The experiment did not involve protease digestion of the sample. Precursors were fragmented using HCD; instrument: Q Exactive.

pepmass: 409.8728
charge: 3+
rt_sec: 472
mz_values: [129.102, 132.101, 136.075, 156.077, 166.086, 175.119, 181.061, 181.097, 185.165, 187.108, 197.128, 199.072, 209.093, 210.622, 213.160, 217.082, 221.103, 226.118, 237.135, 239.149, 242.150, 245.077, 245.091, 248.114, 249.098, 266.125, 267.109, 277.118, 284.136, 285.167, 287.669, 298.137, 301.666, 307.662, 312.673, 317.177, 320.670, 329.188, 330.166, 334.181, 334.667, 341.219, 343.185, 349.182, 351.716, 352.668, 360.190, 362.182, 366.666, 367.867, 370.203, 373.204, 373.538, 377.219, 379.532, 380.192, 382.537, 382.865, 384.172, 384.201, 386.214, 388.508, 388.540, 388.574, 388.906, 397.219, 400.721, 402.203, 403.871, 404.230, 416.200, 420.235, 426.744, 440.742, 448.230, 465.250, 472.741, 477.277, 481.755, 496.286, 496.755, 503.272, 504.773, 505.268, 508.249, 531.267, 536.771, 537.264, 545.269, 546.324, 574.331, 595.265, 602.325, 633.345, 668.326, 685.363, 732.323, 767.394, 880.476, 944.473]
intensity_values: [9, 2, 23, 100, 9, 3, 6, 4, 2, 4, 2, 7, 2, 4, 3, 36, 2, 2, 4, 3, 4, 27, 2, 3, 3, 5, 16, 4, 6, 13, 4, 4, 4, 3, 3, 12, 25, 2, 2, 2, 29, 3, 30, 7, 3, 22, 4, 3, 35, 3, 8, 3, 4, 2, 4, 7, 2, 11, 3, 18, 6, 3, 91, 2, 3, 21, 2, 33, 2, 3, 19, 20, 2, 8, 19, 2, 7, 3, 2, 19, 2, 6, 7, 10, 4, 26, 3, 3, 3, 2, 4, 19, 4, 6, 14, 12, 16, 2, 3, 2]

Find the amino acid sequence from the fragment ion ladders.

A precursor at m/z 409.8728 with charge 3+ means a neutral mass of 1226.597 Da.

The y ions, taken from the C-terminus, build up from water plus a proton (19.018):
y1 156.077: +137.059 = H
y2 284.136: +128.059 = Q
y3 397.219: +113.083 = L/I
y4 496.286: +99.067 = V
y5 633.345: +137.059 = H
Gap from the last y ion to MH+: 594.26 = residues not identified by this step

Take a proton (1.007) as the start and read the b series from the N-terminus:
b2 285.167: +284.160 = a gap that fits Q + R (order open)
b3 448.230: +163.063 = Y
b4 595.265: +147.035 = M(+15.99)
b5 732.323: +137.058 = H
b7 944.473: +212.150 = a gap that fits L/I + V (order open)
From the last b ion to the whole peptide (MH+ - H2O): 265.12 = a gap that fits H + Q (order open)

Sequence with mass gaps: [284.160 Da]YM(+15.99)HVLQH. Read L as L or I.

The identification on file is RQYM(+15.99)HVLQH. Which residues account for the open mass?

The gap of 284.160 is RQ, calculated 284.160.
Peptide mass: 1226.598 Da (calculated).

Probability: 99%
Fragment assignments: y1 +H 156.077, y2 +Q 284.136, y3 +L 397.219, y4 +V 496.286, y5 +H 633.345, y5^2+ 317.177, b2 +RQ 285.167, b3 +Y 448.230, b4 +M(+15.99) 595.265, b4^2+ 298.137, b5 +H 732.323, b5^2+ 366.666, b6^2+ +V 416.200, b7 +L 944.473, b7^2+ 472.741, b8^2+ +Q 536.771, y2-H2O 266.125, y2-NH3 267.109, y3-NH3 380.192, b4-CH4SO 531.267, b5-CH4SO 668.326, b6-CH4SO 767.394, b7-CH4SO 880.476, a3 420.235, p-CH4SO^3+ 388.540, p-H2O^3+ 403.871, int VLQ 341.219, int M(+15.99)HV 384.172, Y immonium 136.075